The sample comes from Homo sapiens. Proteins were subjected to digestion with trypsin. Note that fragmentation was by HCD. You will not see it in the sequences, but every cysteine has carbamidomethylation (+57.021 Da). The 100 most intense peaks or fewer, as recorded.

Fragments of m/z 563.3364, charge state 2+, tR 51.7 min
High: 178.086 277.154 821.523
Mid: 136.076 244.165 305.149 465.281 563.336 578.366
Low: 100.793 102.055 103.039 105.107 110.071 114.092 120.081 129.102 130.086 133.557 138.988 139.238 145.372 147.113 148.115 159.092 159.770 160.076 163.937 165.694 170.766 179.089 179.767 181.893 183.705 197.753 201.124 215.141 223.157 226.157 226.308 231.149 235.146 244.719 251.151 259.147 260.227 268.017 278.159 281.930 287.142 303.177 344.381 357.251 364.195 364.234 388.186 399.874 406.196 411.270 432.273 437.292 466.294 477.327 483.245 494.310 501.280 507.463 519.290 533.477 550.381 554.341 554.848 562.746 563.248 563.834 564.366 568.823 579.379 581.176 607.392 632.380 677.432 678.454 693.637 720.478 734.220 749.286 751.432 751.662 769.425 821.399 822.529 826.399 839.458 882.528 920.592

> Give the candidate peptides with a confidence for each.
[+42.0106]-YVTILHLPK
Reliability: 0.99

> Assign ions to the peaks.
[(110.07, "imm H"), (129.10, "y1-H2O"), (130.09, "y1-NH3"), (136.08, "imm Y"), (147.11, "y1"), (148.12, "y1 13C"), (178.09, "a1"), (179.09, "a1 13C"), (201.12, "VT internal"), (215.14, "TI internal"), (223.16, "LH-CO internal"), (226.16, "y2-H2O"), (244.17, "y2"), (251.15, "LH internal"), (277.15, "a2"), (278.16, "a2 13C"), (287.14, "b2-H2O"), (305.15, "b2"), (357.25, "y3"), (364.23, "ILH internal"), (388.19, "b3-H2O"), (406.20, "b3"), (411.27, "y7++"), (465.28, "TILH internal"), (494.31, "y4"), (501.28, "b4-H2O"), (519.29, "b4"), (554.34, "parent-H2O++"), (554.85, "parent-H2O++ 13C"), (563.34, "parent++"), (563.83, "parent++ 13C"), (607.39, "y5"), (720.48, "y6"), (769.43, "b6"), (821.52, "y7"), (822.53, "y7 13C"), (920.59, "y8")]

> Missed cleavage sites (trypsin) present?
Zero missed sites.

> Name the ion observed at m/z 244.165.
At m/z 244.165 the ion is y2, which denotes the last 2 residues (PK), charge 1+.